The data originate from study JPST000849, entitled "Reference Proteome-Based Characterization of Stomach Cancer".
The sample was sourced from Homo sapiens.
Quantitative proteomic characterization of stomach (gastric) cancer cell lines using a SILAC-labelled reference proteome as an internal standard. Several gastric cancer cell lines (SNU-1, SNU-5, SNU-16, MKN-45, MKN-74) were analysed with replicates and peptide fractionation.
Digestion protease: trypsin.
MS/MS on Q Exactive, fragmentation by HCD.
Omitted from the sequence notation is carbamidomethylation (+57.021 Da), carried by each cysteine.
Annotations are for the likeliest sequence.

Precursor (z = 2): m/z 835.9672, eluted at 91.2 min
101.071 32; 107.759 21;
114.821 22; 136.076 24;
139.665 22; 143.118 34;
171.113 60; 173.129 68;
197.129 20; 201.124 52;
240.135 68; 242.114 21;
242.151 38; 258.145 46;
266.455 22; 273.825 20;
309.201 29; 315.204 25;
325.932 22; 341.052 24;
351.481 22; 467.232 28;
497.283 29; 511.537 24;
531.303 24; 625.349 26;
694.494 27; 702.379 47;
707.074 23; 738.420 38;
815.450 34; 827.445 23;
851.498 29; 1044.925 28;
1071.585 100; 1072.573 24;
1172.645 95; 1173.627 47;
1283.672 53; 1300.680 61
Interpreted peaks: 309.201 y3 +GPK[Label:13C(6)15N(2)], 497.283 y5 +ST, 625.349 y6 +Q, 738.420 y7 +I, 851.498 y8 +L, 1071.585 y10 +GY, 1172.645 y11 +T, 1300.680 y12 +Q, 171.113 b2 +AV, 258.145 b3 +S, 1283.672 y12-NH3, 240.135 b3-H2O, 143.118 a2, 827.445 prec-NH3++, 173.129 int(SI-CO), 201.124 int(SI), 242.151 int(IQ), 101.071 Q immonium, 136.076 Y immonium
Interpretation: AVSIQTGYLIQSTGPK[Label:13C(6)15N(2)], 0.99
Molecular formula: C68[13C]6H123N17[15N]2O24 | Calculated monoisotopic mass: 1669.9130 Da | Precursor mass error: +4.1 ppm | Explained intensity: 62% | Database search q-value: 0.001 | Protein's organism: Homo sapiens | Neutral mass: 1669.920 Da | Order not shown by the fragments: A1-V2, G7-Y8, S12-T13, G14-K16